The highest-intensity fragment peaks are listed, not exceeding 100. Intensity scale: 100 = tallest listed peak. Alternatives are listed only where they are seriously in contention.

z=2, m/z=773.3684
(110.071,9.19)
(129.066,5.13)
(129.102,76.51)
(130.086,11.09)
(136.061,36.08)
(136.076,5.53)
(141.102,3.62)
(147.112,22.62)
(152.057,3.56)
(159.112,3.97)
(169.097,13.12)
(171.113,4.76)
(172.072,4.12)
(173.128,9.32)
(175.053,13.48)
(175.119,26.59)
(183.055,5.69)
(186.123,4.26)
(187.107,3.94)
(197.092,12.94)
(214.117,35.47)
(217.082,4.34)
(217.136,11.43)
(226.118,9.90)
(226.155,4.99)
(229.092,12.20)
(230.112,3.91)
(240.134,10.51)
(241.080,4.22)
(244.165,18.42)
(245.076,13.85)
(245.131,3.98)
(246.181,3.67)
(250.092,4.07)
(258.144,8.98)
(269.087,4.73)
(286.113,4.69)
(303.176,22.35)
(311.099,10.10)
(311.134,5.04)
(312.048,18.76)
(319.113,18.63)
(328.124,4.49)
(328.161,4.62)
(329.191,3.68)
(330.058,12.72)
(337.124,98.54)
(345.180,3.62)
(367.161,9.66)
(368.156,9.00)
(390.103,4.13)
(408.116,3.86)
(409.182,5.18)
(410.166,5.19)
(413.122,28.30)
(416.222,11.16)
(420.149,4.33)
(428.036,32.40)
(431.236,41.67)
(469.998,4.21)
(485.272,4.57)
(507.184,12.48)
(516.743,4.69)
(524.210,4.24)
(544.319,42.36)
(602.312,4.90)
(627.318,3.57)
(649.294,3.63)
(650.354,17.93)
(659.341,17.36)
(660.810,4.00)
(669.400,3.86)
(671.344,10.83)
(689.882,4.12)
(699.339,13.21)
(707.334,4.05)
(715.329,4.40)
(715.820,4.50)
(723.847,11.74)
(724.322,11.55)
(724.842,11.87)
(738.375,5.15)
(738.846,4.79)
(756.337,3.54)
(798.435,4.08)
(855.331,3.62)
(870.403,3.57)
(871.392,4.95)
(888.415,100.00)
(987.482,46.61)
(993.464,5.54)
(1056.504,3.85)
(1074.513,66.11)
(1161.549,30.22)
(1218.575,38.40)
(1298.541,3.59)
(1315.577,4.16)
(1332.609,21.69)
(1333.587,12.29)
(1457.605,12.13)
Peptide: VNNGSSVDNDIQQR (near certain)
PTMs: none; Calculated mass: 1544.7179 Da; Mass error: +2.8 ppm; Matched intensity: 40%; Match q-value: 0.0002; Precursor neutral mass: 1544.722 Da
Fragment ions:
- 175.119: y1
- 303.176: y2
- 431.236: y3
- 544.319: y4
- 659.341: y5
- 888.415: y7
- 987.482: y8
- 1074.513: y9
- 1161.549: y10
- 1218.575: y11
- 1332.609: y12
- 214.117: b2
- 328.161: b3
- 870.403: y7-H2O
- 871.392: y7-NH3
- 1056.504: y9-H2O
- 1315.577: y12-NH3
- 197.092: b2-NH3
- 311.134: b3-NH3
- 368.156: b4-NH3
- 186.123: a2
- 286.113: internal NNG

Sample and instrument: The study covers Macaca mulatta and Rattus norvegicus. Proteins were subjected to digestion with trypsin. The spectra were recorded on Q Exactive.